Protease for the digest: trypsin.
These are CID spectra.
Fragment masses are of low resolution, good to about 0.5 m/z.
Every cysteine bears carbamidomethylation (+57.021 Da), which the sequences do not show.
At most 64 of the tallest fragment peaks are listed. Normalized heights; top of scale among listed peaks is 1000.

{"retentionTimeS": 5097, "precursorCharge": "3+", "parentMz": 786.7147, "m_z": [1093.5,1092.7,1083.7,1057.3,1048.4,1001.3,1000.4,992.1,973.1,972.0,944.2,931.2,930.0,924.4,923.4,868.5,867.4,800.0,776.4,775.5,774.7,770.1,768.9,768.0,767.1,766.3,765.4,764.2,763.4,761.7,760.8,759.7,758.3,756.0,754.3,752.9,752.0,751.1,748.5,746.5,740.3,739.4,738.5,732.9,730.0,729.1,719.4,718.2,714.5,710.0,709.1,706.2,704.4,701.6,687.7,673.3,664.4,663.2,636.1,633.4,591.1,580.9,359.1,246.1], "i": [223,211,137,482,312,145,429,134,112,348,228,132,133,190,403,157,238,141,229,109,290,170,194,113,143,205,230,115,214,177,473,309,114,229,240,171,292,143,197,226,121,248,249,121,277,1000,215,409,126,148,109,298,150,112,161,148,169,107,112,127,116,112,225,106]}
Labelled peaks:
y2+ +AR: 246.1
y3+ +L: 359.1
y6+ +QYL: 763.4
y7+ +C: 923.4
y9+ +GI: 1093.5
y10++ +S: 591.1
y11++ +F: 664.4
b10++: 633.4
b12++ +GI: 718.2
b15++ +CQY: 944.2
b16++ +L: 1000.4
b17++ +L: 1057.3
b18++ +A: 1092.7
b6-H2O+: 765.4
y6+ M+1: 764.2
y7+ M+1: 924.4
Leading candidate: SFDNRYFTFSGICQYLLAR
ID confidence: 0.99
Also possible: none found
PTMs: only the fixed ones | Calculated monoisotopic mass: 2357.1263 Da | Explained intensity: 28% | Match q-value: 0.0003 | Neutral mass: 2357.122 Da